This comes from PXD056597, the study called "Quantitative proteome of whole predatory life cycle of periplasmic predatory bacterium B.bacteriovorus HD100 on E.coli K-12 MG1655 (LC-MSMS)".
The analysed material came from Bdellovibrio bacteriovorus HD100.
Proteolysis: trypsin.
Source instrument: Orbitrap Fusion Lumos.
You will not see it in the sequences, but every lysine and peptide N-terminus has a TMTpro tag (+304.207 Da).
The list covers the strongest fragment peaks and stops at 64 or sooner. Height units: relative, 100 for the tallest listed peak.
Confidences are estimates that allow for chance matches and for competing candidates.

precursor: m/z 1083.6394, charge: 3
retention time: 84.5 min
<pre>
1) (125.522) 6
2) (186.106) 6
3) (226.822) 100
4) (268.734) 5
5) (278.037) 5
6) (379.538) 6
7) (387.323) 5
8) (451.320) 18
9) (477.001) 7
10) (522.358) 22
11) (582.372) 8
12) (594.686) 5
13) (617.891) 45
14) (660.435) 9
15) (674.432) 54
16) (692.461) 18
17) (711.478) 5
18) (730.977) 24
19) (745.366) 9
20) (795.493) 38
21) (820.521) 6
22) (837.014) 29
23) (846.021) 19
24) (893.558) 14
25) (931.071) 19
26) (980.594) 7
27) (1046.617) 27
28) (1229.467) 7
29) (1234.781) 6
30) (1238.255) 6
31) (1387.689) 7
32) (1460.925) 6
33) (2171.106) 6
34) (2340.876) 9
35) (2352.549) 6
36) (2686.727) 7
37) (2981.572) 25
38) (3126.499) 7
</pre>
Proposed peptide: KALNQAIIETLGVENPEQGLAK
Estimated confidence: 0.99
Also possible: none close
Modified residues: only the fixed ones
Precursor error: +0.1 ppm
Share of listed intensity explained: 59%
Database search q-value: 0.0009
From protein: Uncharacterized protein (Bd3604, Q6MHE5)
Species: Bdellovibrio bacteriovorus
Residues the ladder does not order: K1-Q5, L11-G12, E14-N15, P16-E17, G19-L20
Peak labels: 451.320 y1, 522.358 y2, 582.372 b5++, 617.891 b6++, 674.432 b7++, 692.461 y4, 730.977 b8++, 795.493 b9++, 820.521 y5, 837.014 b10-H2O++, 846.021 b10++, 893.558 b11-H2O++, 931.071 b12++, 980.594 b13++, 1046.617 y7, 1234.781 b6, 1460.925 b8